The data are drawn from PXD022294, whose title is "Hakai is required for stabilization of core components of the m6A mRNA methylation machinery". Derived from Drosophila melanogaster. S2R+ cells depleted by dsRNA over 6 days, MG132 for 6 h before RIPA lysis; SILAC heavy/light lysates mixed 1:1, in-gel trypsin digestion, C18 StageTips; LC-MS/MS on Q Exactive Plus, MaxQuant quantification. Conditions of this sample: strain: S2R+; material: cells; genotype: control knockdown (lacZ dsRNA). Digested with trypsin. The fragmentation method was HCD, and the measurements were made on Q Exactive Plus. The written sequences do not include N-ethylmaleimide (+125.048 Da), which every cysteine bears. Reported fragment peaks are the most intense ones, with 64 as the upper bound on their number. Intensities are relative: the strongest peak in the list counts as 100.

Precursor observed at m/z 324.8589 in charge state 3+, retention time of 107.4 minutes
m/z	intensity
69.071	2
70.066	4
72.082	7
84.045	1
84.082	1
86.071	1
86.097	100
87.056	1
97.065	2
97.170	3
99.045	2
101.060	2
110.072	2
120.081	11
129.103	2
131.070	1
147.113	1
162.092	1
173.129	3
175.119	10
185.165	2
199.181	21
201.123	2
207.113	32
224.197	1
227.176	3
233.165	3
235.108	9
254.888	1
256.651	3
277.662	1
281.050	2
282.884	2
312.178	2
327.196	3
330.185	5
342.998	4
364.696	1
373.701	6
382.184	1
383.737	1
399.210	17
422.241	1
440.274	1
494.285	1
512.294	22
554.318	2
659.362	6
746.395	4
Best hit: LISFLSHR
Reliability: 99%
PTMs: none; Theoretical neutral mass: 971.5553 Da; Precursor mass error: -0.4 ppm; Bond coverage: 6 of 7; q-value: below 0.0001; Protein: Neuropathy target esterase sws (sws, Q9U969); Residues: 718-725
Assignments:
86.097: imm. L/I
110.072: imm. H
120.081: imm. F
173.129: int. IS-CO
175.119: y1
199.181: a2
201.123: int. IS
207.113: int. SF-CO
227.176: b2
235.108: int. SF
256.651: y4^2
312.178: y2
330.185: y5^2
364.696: y6-H2O^2
373.701: y6^2
382.184: y3-NH3
399.210: y3
494.285: y4-H2O
512.294: y4
659.362: y5
746.395: y6